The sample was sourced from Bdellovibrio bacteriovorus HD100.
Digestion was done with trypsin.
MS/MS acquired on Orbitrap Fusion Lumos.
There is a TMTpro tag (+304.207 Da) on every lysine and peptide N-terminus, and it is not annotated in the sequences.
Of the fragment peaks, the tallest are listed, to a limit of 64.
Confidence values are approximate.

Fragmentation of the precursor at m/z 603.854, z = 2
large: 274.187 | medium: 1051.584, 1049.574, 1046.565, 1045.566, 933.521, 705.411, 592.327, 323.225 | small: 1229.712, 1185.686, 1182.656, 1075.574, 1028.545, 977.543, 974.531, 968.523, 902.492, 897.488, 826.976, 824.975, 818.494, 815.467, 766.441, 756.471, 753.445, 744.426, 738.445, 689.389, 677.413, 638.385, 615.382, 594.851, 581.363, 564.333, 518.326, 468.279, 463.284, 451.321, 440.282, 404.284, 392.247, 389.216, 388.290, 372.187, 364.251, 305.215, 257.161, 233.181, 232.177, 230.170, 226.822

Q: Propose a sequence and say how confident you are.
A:
1. SAELLDVR 0.99

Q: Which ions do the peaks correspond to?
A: 274.19 -> y(2), 389.22 -> y(3), 615.38 -> y(5), 744.43 -> y(6), 815.47 -> y(7), 392.25 -> b(1), 463.28 -> b(2), 592.33 -> b(3), 705.41 -> b(4), 818.49 -> b(5), 933.52 -> b(6), 257.16 -> y(2)-NH3, 372.19 -> y(3)-NH3, 364.25 -> a(1), 564.33 -> a(3), 677.41 -> a(4), 594.85 -> precursor-H2O^2, 305.22 -> intact tag

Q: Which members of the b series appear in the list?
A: b1, b2, b3, b4, b5 and b6.

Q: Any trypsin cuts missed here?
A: The peptide contains none.

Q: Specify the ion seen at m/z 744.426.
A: The identity of the m/z 744.426 peak is y(6): the last 6 residues (ELLDVR), charge 1+.

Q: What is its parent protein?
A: Aspartokinase (lysC, Q6MRF3), residues 146 to 153.